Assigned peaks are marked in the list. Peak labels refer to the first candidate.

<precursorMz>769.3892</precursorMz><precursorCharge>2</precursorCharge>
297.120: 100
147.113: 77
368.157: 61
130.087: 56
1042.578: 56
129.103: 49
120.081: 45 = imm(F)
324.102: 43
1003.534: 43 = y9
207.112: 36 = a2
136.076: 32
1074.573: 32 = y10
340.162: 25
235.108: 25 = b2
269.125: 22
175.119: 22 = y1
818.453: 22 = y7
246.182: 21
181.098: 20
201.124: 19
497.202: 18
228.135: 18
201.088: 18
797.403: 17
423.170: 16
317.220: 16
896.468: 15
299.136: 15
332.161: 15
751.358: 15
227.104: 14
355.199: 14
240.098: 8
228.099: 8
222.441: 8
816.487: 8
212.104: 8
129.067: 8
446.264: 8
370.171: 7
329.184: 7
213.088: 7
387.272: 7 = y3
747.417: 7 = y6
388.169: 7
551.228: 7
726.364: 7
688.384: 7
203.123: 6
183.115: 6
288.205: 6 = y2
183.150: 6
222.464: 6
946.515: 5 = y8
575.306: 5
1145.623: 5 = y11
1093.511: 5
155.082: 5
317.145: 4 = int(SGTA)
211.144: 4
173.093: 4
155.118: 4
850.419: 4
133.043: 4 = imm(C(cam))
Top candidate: FSGTAAGQAC[+57.0215]TVVLR
How sure: highly likely, 90%
Theoretical neutral mass: 1536.7719 Da; Precursor error: -5.2 ppm; Cleavages seen: 10 of 14; Precursor neutral mass: 1536.764 Da; Residues the ladder does not order: F1-S2, G3-T4, C10-V12

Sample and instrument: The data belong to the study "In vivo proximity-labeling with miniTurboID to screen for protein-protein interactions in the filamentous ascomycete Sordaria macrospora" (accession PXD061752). Taxonomy: Sordaria macrospora. Experimental condition: material: mycelium, biotin affinity-enriched proteins; medium: Biomalt maize medium. enzyme=trypsin. Data acquired on Q Exactive HF. Charge deconvolution was applied to those fragments whose charge was readable.